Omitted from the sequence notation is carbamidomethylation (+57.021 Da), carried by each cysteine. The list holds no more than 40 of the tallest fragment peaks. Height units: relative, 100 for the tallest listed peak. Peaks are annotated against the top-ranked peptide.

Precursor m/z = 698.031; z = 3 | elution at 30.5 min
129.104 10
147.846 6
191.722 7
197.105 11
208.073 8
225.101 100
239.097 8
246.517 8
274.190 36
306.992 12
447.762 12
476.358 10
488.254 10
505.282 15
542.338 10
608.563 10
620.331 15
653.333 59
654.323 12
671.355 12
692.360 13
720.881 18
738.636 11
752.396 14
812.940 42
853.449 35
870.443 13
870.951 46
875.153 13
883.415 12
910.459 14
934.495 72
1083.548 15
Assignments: y2 +VR at 274.190, y5 +YSE at 653.333, y6 +V at 752.396, y7 +T at 853.449, y9 +TE at 1083.548, y14(2+) at 812.940, y15(2+) +D at 870.443, y16(2+) +K at 934.495, b2 +SH at 225.101, b8(2+) at 447.762, b9(2+) +D at 505.282, b11(2+) +TE at 620.331, a2 at 197.105, parent-17(3+) at 692.360
Match: SHKDLGKKDTETVYSEVR
Assignment confidence: near certain, 99%
Modifications: none
Formula: C89H146N26O32
Matched intensity: 66%
Neutral mass: 2091.071 Da

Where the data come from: Origin (species): Homo sapiens. The spectra were recorded with HCD fragmentation.